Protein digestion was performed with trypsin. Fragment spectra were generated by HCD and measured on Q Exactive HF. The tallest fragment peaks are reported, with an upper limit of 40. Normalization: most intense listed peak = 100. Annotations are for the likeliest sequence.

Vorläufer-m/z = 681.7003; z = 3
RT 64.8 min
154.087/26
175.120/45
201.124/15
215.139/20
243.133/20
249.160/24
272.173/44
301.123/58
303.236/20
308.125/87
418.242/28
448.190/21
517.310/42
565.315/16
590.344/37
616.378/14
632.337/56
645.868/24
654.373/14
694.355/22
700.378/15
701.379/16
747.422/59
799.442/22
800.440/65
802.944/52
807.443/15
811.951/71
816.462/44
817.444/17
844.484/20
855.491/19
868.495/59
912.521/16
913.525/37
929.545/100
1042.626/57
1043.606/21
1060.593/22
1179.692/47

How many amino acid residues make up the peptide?
Length: 18 residues.

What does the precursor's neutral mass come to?
Evaluating 3 × (m/z − 1.00728) gives 2042.079 Da.

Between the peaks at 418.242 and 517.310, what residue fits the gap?
Gap of 99.068 observed, consistent with residue mass 99.068 for valine (V).

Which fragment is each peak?
175.120 -> y1 +R, 418.242 -> y4 +SGV, 517.310 -> y5 +V, 632.337 -> y6 +D, 816.462 -> y7 +K[Propionyl], 929.545 -> y8 +L, 1042.626 -> y9 +I, 1179.692 -> y10 +H, 590.344 -> y10^2+, 654.373 -> y11^2+ +Q, 747.422 -> y13^2+ +SV, 811.951 -> y14^2+ +E, 868.495 -> y15^2+ +I, 308.125 -> b3 +SGY, 799.442 -> y7-NH3, 912.521 -> y8-NH3, 645.868 -> y11-NH3^2+, 802.944 -> y14-H2O^2+, 215.139 -> internal-IE-CO, 243.133 -> internal-IE

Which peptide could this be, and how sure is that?
SGYIESVQHILK[Propionyl]DVSGVR (fairly high, 90%)

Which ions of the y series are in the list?
y1, y4, y5, y6, y7, y8, y9, y10, y11, y13, y14 and y15.